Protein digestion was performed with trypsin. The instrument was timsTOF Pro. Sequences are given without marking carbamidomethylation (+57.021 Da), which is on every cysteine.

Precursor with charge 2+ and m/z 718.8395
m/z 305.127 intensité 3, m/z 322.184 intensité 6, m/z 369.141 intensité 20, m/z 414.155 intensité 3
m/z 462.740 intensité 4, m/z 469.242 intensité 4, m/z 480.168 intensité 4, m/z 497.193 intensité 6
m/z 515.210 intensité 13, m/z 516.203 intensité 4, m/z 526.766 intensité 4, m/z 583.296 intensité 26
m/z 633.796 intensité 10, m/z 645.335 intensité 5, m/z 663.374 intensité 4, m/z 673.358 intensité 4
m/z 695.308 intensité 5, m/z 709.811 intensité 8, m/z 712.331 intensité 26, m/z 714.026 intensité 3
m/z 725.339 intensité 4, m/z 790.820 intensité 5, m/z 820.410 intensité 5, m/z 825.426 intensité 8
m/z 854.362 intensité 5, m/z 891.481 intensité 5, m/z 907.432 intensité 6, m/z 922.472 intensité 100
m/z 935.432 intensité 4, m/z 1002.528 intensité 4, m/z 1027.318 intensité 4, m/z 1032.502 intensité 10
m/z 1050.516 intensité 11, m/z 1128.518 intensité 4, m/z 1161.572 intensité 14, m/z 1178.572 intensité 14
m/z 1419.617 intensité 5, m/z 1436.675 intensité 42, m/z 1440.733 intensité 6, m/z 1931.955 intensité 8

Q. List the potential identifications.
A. EEQQPLENFFR (0.99)

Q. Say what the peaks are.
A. y2 = 322.184, b3-H2O = 369.141, y3 = 469.242, b4-H2O = 497.193, b4 = 515.210, y4 = 583.296, y5-NH3 = 695.308, y5 = 712.331, b6 = 725.339, y6 = 825.426, y7 = 922.472, y8-H2O = 1032.502, y8 = 1050.516, y9-NH3 = 1161.572, y9 = 1178.572, parent = 1436.675

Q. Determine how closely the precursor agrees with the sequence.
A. m/z (calc) = 718.8439; error = -6.1 ppm.

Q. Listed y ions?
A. y2, y3, y4, y5, y6, y7, y8 and y9.